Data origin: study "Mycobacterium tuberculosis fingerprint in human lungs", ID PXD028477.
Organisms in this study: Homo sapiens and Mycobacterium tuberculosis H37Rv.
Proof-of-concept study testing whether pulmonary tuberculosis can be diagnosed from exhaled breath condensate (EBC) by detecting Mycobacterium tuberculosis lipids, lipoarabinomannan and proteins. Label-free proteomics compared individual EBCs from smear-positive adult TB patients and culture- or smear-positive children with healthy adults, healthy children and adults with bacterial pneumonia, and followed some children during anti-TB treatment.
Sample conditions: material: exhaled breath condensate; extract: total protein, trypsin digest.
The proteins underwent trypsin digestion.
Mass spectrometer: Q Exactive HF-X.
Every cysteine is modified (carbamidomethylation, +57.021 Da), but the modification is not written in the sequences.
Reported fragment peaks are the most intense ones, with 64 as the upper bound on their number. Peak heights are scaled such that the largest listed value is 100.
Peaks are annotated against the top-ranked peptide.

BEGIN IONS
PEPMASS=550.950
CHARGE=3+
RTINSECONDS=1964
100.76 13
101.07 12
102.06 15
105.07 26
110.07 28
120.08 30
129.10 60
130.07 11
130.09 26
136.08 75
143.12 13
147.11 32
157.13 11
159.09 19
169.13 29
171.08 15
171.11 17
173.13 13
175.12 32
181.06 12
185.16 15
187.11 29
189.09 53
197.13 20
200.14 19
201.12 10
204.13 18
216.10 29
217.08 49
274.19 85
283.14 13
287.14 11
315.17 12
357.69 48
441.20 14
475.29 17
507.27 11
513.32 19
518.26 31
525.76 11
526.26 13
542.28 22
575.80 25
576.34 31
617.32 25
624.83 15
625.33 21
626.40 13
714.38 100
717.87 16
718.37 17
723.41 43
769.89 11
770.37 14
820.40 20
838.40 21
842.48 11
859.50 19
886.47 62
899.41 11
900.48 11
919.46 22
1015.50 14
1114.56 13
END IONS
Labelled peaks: y1 +R at 175.12, y2 +V at 274.19, y4 +ED at 518.26, y5 +V at 617.32, y6 +P at 714.38, y6++ at 357.69, y8 +SV at 900.48, y9 +D at 1015.50, b2 +LG at 171.11, b9 at 838.40, b9-H2O at 820.40, b10-H2O at 919.46, a2 at 143.12, int GTG at 216.10, int PVED at 441.20, imm. E at 102.06, imm. H at 110.07
Proposed sequence: LGTGGHLDSVPVEDVR
Match probability: 90%
Other possibilities: none close
Bond coverage: 9 of 15
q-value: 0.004
Neutral mass: 1649.828 Da
Cleavage: one end was not made by the enzyme